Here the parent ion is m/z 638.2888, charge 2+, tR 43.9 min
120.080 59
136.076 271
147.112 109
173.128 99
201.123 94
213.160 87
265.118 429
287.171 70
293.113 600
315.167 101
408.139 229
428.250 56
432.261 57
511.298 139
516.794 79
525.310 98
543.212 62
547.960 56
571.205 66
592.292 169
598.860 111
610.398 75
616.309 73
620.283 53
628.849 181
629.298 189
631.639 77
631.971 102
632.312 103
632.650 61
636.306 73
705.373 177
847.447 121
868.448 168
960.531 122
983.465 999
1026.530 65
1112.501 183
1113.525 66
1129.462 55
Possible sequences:
- YEDYLC[Carbamidomethyl]WVK [0.99]
Formula: C60H82N12O17S
Precursor mass error: -0.9 ppm
Bonds covered: 7 of 8
Observed mass: 1274.563 Da
Residues the ladder does not order: W7-V8
Annotated peaks:
* 136.08 = immonium Y
* 147.11 = y1
* 265.12 = a2
* 293.11 = b2
* 408.14 = b3
* 432.26 = y3
* 543.21 = a4
* 571.21 = b4
* 592.29 = y4
* 705.37 = y5
* 868.45 = y6
* 983.47 = y7
* 1112.50 = y8
* 1129.46 = b8

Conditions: Sample conditions: run type: standard. Fragmentation used: HCD. Material: synthetic peptides.